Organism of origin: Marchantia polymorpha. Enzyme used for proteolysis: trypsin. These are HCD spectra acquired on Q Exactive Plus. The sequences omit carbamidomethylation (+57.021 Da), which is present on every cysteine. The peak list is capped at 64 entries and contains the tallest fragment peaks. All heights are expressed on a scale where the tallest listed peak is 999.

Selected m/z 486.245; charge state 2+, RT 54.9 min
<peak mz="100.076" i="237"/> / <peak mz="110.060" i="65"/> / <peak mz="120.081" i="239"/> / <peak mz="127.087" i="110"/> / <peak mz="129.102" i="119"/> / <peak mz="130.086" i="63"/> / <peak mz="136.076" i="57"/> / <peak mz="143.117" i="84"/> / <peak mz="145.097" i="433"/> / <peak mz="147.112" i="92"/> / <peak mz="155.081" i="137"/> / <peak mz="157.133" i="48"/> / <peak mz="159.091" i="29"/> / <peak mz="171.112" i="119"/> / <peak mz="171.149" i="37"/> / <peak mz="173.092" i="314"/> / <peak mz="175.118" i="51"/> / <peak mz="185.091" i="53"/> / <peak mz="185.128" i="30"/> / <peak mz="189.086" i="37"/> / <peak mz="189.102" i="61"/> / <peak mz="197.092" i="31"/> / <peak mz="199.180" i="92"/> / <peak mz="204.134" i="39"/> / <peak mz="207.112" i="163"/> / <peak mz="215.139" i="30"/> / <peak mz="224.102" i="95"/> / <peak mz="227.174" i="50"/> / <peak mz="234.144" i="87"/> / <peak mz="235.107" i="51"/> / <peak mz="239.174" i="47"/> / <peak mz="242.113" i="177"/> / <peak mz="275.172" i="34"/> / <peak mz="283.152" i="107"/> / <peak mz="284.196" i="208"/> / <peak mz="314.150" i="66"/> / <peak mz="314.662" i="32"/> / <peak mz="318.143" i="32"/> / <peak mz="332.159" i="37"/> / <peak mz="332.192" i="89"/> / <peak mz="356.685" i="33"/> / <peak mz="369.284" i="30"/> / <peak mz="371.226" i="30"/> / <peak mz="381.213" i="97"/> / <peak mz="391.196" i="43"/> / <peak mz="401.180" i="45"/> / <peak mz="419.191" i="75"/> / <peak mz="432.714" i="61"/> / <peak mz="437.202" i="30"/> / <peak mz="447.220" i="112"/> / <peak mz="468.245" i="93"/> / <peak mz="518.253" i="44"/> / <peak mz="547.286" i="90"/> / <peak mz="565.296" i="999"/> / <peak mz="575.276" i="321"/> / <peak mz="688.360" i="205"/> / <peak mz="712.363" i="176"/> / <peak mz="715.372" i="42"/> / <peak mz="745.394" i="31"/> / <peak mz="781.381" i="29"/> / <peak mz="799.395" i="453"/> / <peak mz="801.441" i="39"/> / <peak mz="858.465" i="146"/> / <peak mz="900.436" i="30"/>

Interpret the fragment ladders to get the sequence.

Given a precursor m/z of 486.245 and a charge of 2+, the neutral mass equals 970.475 Da.

In the y series, reading runs from the C-terminus and begins at water plus a proton (19.018):
y1 147.112: +128.094 = K
y2 234.144: +87.032 = S
y3 381.213: +147.069 = F
y4 468.245: +87.032 = S
y5 565.296: +97.051 = P
y6 712.363: +147.067 = F
y7 799.395: +87.032 = S
y8 900.436: +101.041 = T
From the final y ion to the full peptide (MH+): 71.05 = A

So the match is ATSFPSFSK, and its mass works out to 970.476 Da.

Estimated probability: 0.99
Labelled peaks: immonium F at 120.08, y1-H2O at 129.10, y1-NH3 at 130.09, a2 at 145.10, y1 at 147.11, b2-H2O at 155.08, b2 at 173.09, internal PS at 185.09, internal TS at 189.09, internal SF-CO at 207.11, y2 at 234.14, internal SF at 235.11, b3-H2O at 242.11, y5++ at 283.15, internal SFP-H2O at 314.15, internal SFP at 332.16, y6++ at 356.69, y3 at 381.21, y7-H2O++ at 391.20, internal SFPS at 419.19, y4 at 468.25, y5-H2O at 547.29, y5 at 565.30, y6 at 712.36, y7-H2O at 781.38, y7 at 799.40, y8 at 900.44